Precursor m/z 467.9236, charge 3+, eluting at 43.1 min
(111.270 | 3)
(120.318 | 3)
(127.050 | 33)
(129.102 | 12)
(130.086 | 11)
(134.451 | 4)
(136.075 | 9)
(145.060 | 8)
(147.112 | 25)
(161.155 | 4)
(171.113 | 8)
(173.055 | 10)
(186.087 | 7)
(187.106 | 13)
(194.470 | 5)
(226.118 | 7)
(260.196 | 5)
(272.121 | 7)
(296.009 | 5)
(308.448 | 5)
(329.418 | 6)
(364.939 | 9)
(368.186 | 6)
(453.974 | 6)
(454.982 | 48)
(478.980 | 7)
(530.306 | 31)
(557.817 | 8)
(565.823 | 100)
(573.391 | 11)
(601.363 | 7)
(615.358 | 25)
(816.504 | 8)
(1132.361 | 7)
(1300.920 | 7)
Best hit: GDVANEDKLSLLK [near certain, 99%]
PTMs: none
Theoretical neutral mass: 1400.7511 Da
Precursor error: -1.5 ppm
Bonds covered: 7 of 12
From protein: Multiple PDZ domain protein (MPDZ, O75970)
Residues: 25-37
Protein's organism: Homo sapiens
Precursor neutral mass: 1400.749 Da
Residues whose order the peaks leave open: G1-D2, N5-E6, D7-K8, L9-L11
Peaks accounted for:
(111.270 | 3) = none
(120.318 | 3) = none
(127.050 | 33) = none
(129.102 | 12) = y1-H2O+
(130.086 | 11) = y1-NH3+
(134.451 | 4) = none
(136.075 | 9) = none
(145.060 | 8) = a2+
(147.112 | 25) = y1+
(161.155 | 4) = none
(171.113 | 8) = int VA
(173.055 | 10) = b2+
(186.087 | 7) = int AN
(187.106 | 13) = none
(194.470 | 5) = none
(226.118 | 7) = none
(260.196 | 5) = y2+
(272.121 | 7) = b3+
(296.009 | 5) = none
(308.448 | 5) = none
(329.418 | 6) = none
(364.939 | 9) = none
(368.186 | 6) = none
(453.974 | 6) = none
(454.982 | 48) = none
(478.980 | 7) = none
(530.306 | 31) = y9++
(557.817 | 8) = none
(565.823 | 100) = y10++
(573.391 | 11) = y5+
(601.363 | 7) = none
(615.358 | 25) = y11++
(816.504 | 8) = y7+
(1132.361 | 7) = none
(1300.920 | 7) = none

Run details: The sample analysed here came from Homo sapiens. Proteolytic enzyme: trypsin. Peptide fragmentation: HCD.